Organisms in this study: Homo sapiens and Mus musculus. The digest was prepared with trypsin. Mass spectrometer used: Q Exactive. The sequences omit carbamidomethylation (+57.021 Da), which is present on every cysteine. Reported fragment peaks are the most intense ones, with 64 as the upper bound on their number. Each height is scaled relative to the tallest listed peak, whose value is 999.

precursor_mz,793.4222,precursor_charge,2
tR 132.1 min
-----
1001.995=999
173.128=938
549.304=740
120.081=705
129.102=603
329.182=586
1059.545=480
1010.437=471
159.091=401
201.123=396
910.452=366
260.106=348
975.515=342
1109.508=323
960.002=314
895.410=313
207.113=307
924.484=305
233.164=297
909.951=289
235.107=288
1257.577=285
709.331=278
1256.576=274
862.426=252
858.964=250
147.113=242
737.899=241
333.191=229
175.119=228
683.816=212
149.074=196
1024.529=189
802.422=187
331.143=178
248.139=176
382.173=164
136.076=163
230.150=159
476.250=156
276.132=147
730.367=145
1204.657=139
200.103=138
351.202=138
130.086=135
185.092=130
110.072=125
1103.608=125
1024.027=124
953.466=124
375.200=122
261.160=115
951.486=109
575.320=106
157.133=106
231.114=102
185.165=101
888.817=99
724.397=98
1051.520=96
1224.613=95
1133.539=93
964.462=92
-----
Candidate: SFFTKLTADELWK
Confidence: 0.90
Next best: none
Elemental formula: C76H112N16O21; Calculated monoisotopic mass: 1584.8188 Da; Mass error: +7.0 ppm; Protein: Small ribosomal subunit protein uS5m (MRPS5, P82675); Location: 88-100; Species: Homo sapiens; Neutral mass: 1584.830 Da; Specificity: one end was not made by the enzyme
Assigned peaks:
-----
1001.995=999 n/a
173.128=938 n/a
549.304=740 n/a
120.081=705 F immonium
129.102=603 y1-18
329.182=586 n/a
1059.545=480 n/a
1010.437=471 n/a
159.091=401 W immonium
201.123=396 n/a
910.452=366 n/a
260.106=348 n/a
975.515=342 y8
1109.508=323 n/a
960.002=314 n/a
895.410=313 n/a
207.113=307 a2
924.484=305 n/a
233.164=297 n/a
909.951=289 n/a
235.107=288 b2
1257.577=285 n/a
709.331=278 n/a
1256.576=274 n/a
862.426=252 y7
858.964=250 n/a
147.113=242 y1
737.899=241 n/a
333.191=229 y2
175.119=228 n/a
683.816=212 n/a
149.074=196 n/a
1024.529=189 n/a
802.422=187 n/a
331.143=178 n/a
248.139=176 n/a
382.173=164 b3
136.076=163 n/a
230.150=159 n/a
476.250=156 n/a
276.132=147 n/a
730.367=145 n/a
1204.657=139 y10
200.103=138 n/a
351.202=138 n/a
130.086=135 y1-17
185.092=130 n/a
110.072=125 n/a
1103.608=125 y9
1024.027=124 n/a
953.466=124 n/a
375.200=122 n/a
261.160=115 n/a
951.486=109 n/a
575.320=106 y4
157.133=106 n/a
231.114=102 n/a
185.165=101 n/a
888.817=99 n/a
724.397=98 b6
1051.520=96 n/a
1224.613=95 n/a
1133.539=93 n/a
964.462=92 n/a
-----